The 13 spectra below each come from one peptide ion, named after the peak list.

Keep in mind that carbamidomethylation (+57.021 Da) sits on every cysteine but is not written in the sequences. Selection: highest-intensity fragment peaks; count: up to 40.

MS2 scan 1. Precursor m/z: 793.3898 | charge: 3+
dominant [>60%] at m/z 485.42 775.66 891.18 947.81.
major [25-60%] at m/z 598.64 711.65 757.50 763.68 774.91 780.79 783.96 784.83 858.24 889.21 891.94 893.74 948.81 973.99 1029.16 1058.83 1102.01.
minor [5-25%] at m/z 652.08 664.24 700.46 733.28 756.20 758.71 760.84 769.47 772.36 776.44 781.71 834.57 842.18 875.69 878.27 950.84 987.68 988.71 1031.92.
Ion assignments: 485.42 y3, 598.64 y4, 711.65 y5, 987.68 y7, 1058.83 y8, 858.24 y14(2+), 893.74 y15(2+), 1031.92 y17(2+), 834.57 b16(2+), 891.18 b17(2+), 947.81 b18(2+), 1029.16 b19(2+), 652.08 b13-18(2+)
ID: GSTAYLAEPEDSVAFELLYFR (confidence 90%)
Modified residues: none
Mass error: -0.1 ppm
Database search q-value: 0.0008
Observed mass: 2377.148 Da

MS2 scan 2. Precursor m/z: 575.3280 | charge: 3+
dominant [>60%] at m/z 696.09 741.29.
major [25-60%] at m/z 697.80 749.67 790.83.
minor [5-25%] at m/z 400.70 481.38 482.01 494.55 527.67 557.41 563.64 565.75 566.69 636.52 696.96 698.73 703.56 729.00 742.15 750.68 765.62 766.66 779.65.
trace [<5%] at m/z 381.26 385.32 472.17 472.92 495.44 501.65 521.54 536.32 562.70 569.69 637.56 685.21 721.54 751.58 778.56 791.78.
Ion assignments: 563.64 y10(2+), 697.80 y13(2+), 494.55 y14(3+), 790.83 y15(2+), 527.67 y15(3+), 741.29 y14(2+) or b15(2+)
ID: GSVSPNGLAVLTLDRPK (confidence 90%)
Modified residues: none
Mass error: -0.4 ppm
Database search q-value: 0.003
Observed mass: 1722.962 Da

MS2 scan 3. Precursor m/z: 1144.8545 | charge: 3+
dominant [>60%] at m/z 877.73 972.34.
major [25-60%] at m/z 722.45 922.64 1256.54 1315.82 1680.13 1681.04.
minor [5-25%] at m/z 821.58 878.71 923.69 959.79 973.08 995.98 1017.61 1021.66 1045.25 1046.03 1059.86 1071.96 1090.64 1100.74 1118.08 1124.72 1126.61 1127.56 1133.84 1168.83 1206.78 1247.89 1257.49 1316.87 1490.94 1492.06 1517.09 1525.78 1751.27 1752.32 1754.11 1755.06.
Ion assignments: 722.45 y6, 821.58 y7, 922.64 y8, 1021.66 y9, 1168.83 y10, 1315.82 y11, 1754.11 y16, 877.73 y16(2+), 1017.61 y26(3+), 1059.86 b18(2+), 1206.78 b20(2+), 1256.54 b21(2+), 1071.96 y27(3+) or y19-18(2+), 1680.13 b13 or y28-17(2+), 923.69 y8 M+1, 1316.87 y11 M+1, 1755.06 y16 M+1
ID: GYYPVWQHLENEYPGANVM(ox)FVTVTDDESR (confidence 90%)
Modified residues: oxidation on M19
Mass error: +0.3 ppm
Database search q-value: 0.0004
Observed mass: 3431.542 Da

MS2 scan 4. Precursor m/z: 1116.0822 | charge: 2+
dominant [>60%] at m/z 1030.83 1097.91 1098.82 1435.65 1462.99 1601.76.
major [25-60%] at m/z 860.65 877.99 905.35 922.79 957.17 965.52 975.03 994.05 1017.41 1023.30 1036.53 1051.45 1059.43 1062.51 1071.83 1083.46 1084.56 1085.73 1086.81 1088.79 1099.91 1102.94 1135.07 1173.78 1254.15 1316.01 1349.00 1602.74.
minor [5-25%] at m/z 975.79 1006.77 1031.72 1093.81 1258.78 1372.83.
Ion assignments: 860.65 y8, 1030.83 y10, 1316.01 y13, 1462.99 y14, 1102.94 b10, 1258.78 y12 or b12, 1031.72 y10 M+1
ID: IAVIENEFGEVGIDDSLVVGR (confidence 90%)
Modified residues: none
Mass error: +0.8 ppm
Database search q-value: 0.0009
Observed mass: 2230.150 Da

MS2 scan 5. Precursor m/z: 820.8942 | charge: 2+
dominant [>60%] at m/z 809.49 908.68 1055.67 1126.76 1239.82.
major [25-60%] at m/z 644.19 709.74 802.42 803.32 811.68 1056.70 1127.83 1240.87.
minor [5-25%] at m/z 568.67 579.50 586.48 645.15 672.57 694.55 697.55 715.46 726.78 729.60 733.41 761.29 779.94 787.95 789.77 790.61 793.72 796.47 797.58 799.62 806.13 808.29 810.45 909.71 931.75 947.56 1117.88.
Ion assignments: 579.50 y5, 694.55 y6, 809.49 y7, 908.68 y8, 1055.67 y9, 1126.76 y10, 1239.82 y11, 586.48 b7, 947.56 b10, 810.45 y7 M+1, 909.71 y8 M+1, 1056.70 y9 M+1, 1127.83 y10 M+1, 1240.87 y11 M+1
ID: GGSTVIAFVDDPDGYK (confidence 90%)
Modified residues: none
Mass error: +0.5 ppm
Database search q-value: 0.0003
Observed mass: 1639.774 Da

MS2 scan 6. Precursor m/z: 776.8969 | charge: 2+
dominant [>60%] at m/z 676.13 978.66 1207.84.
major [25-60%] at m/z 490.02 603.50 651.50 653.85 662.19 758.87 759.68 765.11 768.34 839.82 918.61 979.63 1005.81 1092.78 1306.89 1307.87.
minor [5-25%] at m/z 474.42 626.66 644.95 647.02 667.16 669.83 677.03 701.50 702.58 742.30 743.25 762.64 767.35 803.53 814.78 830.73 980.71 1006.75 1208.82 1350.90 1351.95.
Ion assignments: 474.42 y4, 603.50 y5, 702.58 y6, 803.53 y7, 918.61 y8, 1005.81 y9, 1092.78 y10, 1207.84 y11, 1306.89 y12, 653.85 y12(2+), 1350.90 a13, 768.34 parent-18(2+), 1006.75 y9 M+1, 1208.82 y11 M+1, 1307.87 y12 M+1
ID: FVVDSSDTVESVIR (confidence 99%)
Modified residues: none
Mass error: +0.8 ppm
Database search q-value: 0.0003
Observed mass: 1551.779 Da

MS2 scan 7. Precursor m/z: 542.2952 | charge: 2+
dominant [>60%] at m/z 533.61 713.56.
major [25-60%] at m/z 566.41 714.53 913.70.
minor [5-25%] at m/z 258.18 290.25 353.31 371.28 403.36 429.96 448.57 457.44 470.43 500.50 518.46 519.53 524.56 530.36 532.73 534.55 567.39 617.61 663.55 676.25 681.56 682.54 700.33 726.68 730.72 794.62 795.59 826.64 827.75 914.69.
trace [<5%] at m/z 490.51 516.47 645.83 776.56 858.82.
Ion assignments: 290.25 y2, 403.36 y3, 566.41 y4, 713.56 y5, 826.64 y6, 913.70 y7, 457.44 y7(2+), 258.18 b3, 371.28 b4, 518.46 b5, 681.56 b6, 794.62 b7, 448.57 y7-18(2+), 353.31 b4-18, 500.50 b5-18, 663.55 b6-18, 776.56 b7-18, 490.51 a5, 533.61 parent-18(2+), 567.39 y4 M+1, 682.54 b6 M+1, 714.53 y5 M+1, 795.59 b7 M+1, 827.75 y6 M+1, 914.69 y7 M+1
ID: GLSLFYLDR (confidence 99%)
Modified residues: none
Mass error: -0.2 ppm
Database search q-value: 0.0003
Observed mass: 1082.576 Da

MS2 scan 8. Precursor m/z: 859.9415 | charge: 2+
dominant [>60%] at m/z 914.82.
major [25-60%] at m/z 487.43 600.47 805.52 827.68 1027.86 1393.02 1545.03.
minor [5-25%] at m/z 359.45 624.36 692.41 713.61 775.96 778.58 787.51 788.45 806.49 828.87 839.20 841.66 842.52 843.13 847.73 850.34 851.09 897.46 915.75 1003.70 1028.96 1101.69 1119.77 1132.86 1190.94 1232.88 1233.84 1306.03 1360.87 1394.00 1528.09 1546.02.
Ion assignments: 359.45 y3, 487.43 y4, 600.47 y5, 713.61 y6, 827.68 y7, 914.82 y8, 1027.86 y9, 1190.94 y10, 1306.03 y11, 1393.02 y12, 778.58 y13(2+), 692.41 b5, 805.52 b6, 1119.77 b9, 1232.88 b10, 1360.87 b11, 1545.03 b13, 787.51 b6-18, 1101.69 b9-18, 1528.09 b13-17, 806.49 b6 M+1, 828.87 y7 M+1, 915.75 y8 M+1, 1028.96 y9 M+1, 1233.84 b10 M+1, 1394.00 y12 M+1, 1546.02 b13 M+1
ID: YYSDYISNLLQAIR (confidence 99%)
Modified residues: none
Mass error: +0.5 ppm
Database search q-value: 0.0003
Observed mass: 1717.868 Da

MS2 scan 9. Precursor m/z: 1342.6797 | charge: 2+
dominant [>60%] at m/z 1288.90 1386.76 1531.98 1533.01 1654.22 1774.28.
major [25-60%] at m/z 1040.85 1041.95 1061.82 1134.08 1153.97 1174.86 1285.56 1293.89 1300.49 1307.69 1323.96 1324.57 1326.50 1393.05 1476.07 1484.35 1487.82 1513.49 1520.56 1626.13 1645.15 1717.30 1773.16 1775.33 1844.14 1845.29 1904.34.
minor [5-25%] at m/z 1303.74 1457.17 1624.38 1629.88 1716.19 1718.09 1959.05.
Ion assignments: 1061.82 y9, 1174.86 y10, 1288.90 y11, 1531.98 y13, 1645.15 y14, 1716.19 y15, 1773.16 y16, 1844.14 y17, 1040.85 b11, 1153.97 b12, 1533.01 y13 M+1, 1717.30 y15 M+1, 1774.28 y16 M+1, 1845.29 y17 M+1
ID: SAQQAIEIAGALGWNLTADEVEELR (confidence 90%)
Modified residues: none
Mass error: -0.2 ppm
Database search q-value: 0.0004
Observed mass: 2683.345 Da

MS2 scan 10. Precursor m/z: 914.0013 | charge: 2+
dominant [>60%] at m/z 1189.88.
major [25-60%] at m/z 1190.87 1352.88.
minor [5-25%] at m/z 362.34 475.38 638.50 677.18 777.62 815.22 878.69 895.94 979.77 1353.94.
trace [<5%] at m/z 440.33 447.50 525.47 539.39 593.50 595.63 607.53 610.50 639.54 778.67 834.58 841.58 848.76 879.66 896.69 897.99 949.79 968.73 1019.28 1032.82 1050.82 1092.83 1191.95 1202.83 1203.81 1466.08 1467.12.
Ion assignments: 777.62 y7, 878.69 y8, 979.77 y9, 1092.83 y10, 1189.88 y11, 595.63 y11(2+), 1352.88 y12, 677.18 y12(2+), 1466.08 y13, 815.22 y14(2+), 362.34 b3, 475.38 b4, 638.50 b5, 848.76 b7, 949.79 b8, 1050.82 b9, 1032.82 b9-18, 447.50 a4, 610.50 a5, 639.54 b5 M+1, 778.67 y7 M+1, 879.66 y8 M+1, 1190.87 y11 M+1, 1353.94 y12 M+1, 1467.12 y13 M+1
ID: VVYIYPLTTPLTDFGK (confidence 99%)
Modified residues: none
Mass error: +0.8 ppm
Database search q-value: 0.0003
Source protein: Thylakoid lumenal 17.9 kDa protein, chloroplastic (SELMODRAFT_405808, D8QZS1)
Species: Selaginella moellendorffii
Observed mass: 1825.988 Da

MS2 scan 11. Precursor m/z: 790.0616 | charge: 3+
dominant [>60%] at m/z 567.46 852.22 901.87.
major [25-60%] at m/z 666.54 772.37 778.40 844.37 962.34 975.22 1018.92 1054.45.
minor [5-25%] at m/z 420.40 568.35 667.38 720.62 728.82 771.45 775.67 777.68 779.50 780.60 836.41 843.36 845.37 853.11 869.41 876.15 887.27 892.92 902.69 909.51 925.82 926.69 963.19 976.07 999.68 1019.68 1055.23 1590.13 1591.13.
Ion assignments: 420.40 y4, 567.46 y5, 666.54 y6, 869.41 y16(2+), 962.34 y17(2+), 1054.45 y19(2+), 1590.13 b14, 852.22 b15(2+), 901.87 b16(2+), 975.22 b17(2+), 892.92 y8 or b16-18(2+), 1018.92 y18(2+) or b18(2+), 568.35 y5 M+1, 667.38 y6 M+1, 1591.13 b14 M+1
ID: FNALWAAEFSHDSLLVFSTGR (confidence 90%)
Modified residues: none
Mass error: -0.8 ppm
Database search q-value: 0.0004
Observed mass: 2367.163 Da

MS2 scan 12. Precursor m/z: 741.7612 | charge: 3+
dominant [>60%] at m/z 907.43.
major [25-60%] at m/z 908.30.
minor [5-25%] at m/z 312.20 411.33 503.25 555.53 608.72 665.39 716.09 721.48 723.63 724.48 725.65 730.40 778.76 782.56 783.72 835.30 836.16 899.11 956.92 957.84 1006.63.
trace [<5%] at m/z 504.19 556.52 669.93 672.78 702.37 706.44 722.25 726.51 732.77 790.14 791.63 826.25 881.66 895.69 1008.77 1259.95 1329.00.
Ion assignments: 555.53 y5, 782.56 y7, 895.69 y8, 1008.77 y9, 716.09 y12(2+), 907.43 y15(2+), 956.92 y16(2+), 312.20 b3, 411.33 b4, 608.72 b10(2+), 1329.00 b11, 721.48 b12(2+), 778.76 b13(2+), 835.30 b14(2+), 826.25 b14-18(2+), 556.52 y5 M+1, 783.72 y7 M+1
ID: DPVVPWVHWVLINIPPTLK (confidence 90%)
Modified residues: none
Mass error: +0.1 ppm
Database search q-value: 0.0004
Observed mass: 2222.262 Da

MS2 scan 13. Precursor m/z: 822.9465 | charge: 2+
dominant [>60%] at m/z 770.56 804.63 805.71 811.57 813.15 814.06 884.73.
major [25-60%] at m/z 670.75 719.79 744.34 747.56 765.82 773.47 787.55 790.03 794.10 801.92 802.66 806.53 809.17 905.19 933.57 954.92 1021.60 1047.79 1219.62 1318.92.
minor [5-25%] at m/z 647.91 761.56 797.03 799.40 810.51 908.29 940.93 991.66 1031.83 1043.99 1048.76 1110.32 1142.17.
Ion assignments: 770.56 y6, 884.73 y7, 1047.79 y8, 1219.62 y10, 1318.92 y11, 761.56 b7, 814.06 parent-18(2+), 1048.76 y8 M+1
ID: NLVVTAYNPLAWQR (confidence 90%)
Modified residues: none
Mass error: +0.0 ppm
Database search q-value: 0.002
Source protein: Alpha-mannosidase (SELMODRAFT_103066, D8RWH1)
Species: Selaginella moellendorffii
Observed mass: 1643.878 Da

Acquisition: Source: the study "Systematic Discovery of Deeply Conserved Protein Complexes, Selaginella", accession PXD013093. The biological material was derived from Selaginella moellendorffii. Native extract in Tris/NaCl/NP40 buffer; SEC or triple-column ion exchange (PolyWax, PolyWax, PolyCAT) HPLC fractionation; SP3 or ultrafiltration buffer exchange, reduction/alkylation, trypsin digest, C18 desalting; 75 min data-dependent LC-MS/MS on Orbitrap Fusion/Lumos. For digestion, trypsin was used. Run on Orbitrap Fusion Lumos. Fragment m/z values are accurate only to about 0.5.